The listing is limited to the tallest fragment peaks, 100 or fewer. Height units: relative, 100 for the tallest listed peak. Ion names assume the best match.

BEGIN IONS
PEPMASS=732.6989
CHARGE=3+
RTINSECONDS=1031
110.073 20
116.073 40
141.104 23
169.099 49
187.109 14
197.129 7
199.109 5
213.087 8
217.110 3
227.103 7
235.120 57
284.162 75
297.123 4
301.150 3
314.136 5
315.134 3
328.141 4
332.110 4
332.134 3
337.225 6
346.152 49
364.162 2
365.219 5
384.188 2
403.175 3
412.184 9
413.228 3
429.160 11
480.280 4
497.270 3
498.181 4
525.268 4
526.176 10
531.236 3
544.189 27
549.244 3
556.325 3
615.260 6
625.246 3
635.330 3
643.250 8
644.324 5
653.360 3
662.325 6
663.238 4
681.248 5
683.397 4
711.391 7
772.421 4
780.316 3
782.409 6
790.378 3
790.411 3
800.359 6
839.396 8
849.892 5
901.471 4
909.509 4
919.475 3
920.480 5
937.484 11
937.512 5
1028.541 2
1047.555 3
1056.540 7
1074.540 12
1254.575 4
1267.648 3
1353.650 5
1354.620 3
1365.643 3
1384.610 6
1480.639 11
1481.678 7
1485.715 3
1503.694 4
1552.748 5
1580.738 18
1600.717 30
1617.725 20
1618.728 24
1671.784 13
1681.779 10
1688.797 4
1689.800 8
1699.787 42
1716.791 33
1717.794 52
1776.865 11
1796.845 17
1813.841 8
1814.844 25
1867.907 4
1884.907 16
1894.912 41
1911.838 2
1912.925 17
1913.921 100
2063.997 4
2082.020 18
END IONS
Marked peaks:
  187.109 y2+
  284.162 y3+
  480.280 y5+
  235.120 b2+
  364.162 b3+
  549.244 b5+
  662.325 b6+
  790.411 b7+
  937.484 b8+
  1074.540 b9+
  1617.725 b14+
  1716.791 b15+
  1813.841 b16+
  1912.925 b17+
  365.219 y4-H2O+
  217.110 b2-H2O+
  346.152 b3-H2O+
  403.175 b4-H2O+
  531.236 b5-H2O+
  644.324 b6-H2O+
  772.421 b7-H2O+
  919.475 b8-H2O+
  920.480 b8-NH3+
  1056.540 b9-H2O+
  1600.717 b14-NH3+
  800.359 b14-H2O++
  1699.787 b15-NH3+
  849.892 b15-H2O++
  1796.845 b16-NH3+
  1894.912 b17-H2O+
  2063.997 b19-NH3+
  1688.797 a15+
  197.129 internal VP
  199.109 internal PE-CO
  213.087 internal PD
  227.103 internal PE
  314.136 internal PDT
  332.110 internal DTD
  412.184 internal PEGQ
  413.228 internal KFH
  429.160 internal PDTD
  525.268 internal PEGQL
  544.189 internal PDTDD
  653.360 internal PEGQLK
  110.073 Imm-H
  1618.728 b14+ iso1
  1689.800 a15+ iso1
  1717.794 b15+ iso1
Best match: HPEGQLKFHPDTDDVPVPAP
Chance of being right: 0.99
Other possibilities: none found
Molecular formula: C99H146N26O31
Calculated monoisotopic mass: 2195.0647 Da
Explained intensity: 58%
Bonds covered: 12 of 19
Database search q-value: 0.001
From protein: Nucleobindin-1 (NUCB1, Q02818)
Organism: Homo sapiens
Order not fixed by the main ion series: H1-P2, G4-Q5, P10-D14, A19-P20

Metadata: The specimen is from Homo sapiens. The peptides were not produced by a protease digestion step. For these measurements the instrument was TripleTOF 5600.